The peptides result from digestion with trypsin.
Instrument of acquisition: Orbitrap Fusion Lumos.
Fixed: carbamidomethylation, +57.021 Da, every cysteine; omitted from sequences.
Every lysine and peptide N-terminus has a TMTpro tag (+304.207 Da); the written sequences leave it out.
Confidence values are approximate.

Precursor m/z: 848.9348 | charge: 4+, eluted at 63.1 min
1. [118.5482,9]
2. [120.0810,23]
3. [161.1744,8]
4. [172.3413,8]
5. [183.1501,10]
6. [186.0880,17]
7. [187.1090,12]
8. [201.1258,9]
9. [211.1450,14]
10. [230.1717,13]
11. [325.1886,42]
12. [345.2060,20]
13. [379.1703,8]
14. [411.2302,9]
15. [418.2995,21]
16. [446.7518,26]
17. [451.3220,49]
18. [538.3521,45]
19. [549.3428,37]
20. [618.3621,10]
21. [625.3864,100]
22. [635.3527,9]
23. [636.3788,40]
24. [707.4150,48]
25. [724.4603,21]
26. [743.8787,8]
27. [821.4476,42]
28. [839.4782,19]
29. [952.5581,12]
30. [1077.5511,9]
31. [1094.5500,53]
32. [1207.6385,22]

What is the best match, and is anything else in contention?
1. LMSANASDLPLNIECFMNDLDVSSK [99%]

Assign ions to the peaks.
| m/z | ion |
|---|---|
| 451.32 | y(1) |
| 538.35 | y(2) |
| 625.39 | y(3) |
| 724.46 | y(4) |
| 839.48 | y(5) |
| 952.56 | y(6) |
| 418.30 | b(1) |
| 549.34 | b(2) |
| 636.38 | b(3) |
| 707.42 | b(4) |
| 821.45 | b(5) |
| 1094.55 | b(8) |
| 1207.64 | b(9) |
| 411.23 | y(5)-H2O^2 |
| 618.36 | b(3)-H2O |
| 183.15 | internal LP-CO |
| 186.09 | internal AN |
| 187.11 | internal VS |
| 211.15 | internal LP |
| 325.19 | internal PLN |
| 120.08 | F immonium |

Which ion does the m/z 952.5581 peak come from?
The ion observed at m/z 952.5581 is y(6). It represents the last 6 residues (LDVSSK), charge 1+.